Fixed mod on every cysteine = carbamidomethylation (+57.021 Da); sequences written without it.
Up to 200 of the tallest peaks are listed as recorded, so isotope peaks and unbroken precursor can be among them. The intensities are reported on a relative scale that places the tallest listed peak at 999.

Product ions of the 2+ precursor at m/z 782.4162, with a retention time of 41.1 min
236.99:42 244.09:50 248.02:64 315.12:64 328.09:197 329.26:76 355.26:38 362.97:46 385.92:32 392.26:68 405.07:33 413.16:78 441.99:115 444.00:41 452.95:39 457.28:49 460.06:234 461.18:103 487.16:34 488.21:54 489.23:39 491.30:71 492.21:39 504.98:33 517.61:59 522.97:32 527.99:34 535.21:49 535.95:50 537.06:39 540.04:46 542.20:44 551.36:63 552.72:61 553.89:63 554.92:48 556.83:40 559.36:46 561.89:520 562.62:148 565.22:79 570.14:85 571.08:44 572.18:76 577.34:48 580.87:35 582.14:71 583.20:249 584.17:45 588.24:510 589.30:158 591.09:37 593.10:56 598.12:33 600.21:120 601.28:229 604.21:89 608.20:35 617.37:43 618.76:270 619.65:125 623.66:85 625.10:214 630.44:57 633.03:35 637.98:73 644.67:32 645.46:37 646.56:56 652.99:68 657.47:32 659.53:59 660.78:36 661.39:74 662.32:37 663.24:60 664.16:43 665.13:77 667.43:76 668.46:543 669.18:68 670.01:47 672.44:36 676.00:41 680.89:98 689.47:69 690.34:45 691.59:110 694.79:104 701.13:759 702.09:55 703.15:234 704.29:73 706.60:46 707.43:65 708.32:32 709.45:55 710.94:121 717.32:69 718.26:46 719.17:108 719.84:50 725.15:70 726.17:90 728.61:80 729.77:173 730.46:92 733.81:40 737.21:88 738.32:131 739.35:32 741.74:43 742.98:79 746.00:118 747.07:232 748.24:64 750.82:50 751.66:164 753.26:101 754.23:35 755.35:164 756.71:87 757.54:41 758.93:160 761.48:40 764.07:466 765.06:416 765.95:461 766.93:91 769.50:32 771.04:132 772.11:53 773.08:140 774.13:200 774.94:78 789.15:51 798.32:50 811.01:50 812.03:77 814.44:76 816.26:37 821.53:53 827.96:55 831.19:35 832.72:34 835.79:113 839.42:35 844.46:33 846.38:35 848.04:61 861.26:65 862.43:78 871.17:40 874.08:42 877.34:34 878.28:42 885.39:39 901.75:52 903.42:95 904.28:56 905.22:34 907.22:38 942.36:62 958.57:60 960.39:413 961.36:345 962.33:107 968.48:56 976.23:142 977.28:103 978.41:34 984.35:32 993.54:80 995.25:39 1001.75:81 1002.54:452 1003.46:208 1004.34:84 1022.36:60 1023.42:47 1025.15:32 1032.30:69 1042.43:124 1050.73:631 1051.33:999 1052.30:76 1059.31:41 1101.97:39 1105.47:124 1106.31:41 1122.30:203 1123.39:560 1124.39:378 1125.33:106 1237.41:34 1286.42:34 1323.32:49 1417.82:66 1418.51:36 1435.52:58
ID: LDVIYGSLDKPSEK - almost certain, 99%
Modifications: none | Chemical formula: C70H114N16O24 | Error: -0.9 ppm | Matched intensity: 23% | Backbone bonds with an ion: 9 of 13 | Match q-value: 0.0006 | Observed mass: 1562.818 Da | Stretches of unproven order: L1-D2, S7-L8, S12-K14
Ion assignments: 362.97 = y3, 460.06 = y4, 588.24 = y5, 703.15 = y6, 903.42 = y8, 960.39 = y9, 1123.39 = y10, 618.76 = y11 2+, 668.46 = y12 2+, 328.09 = b3, 604.21 = b5, 861.26 = b8, 976.23 = b9, 601.28 = b11 2+, 798.32 = y7-H2O, 885.39 = y8-H2O, 942.36 = y9-H2O, 1105.47 = y10-H2O, 413.16 = a4, 589.30 = y5 M+1, 704.29 = y6 M+1, 904.28 = y8 M+1, 977.28 = b9 M+1, 1106.31 = y10-H2O M+1, 1124.39 = y10 M+1

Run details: Protease for the digest: trypsin. Method used for fragmentation: CID. Fragment masses are of low resolution, good to about 0.5 m/z.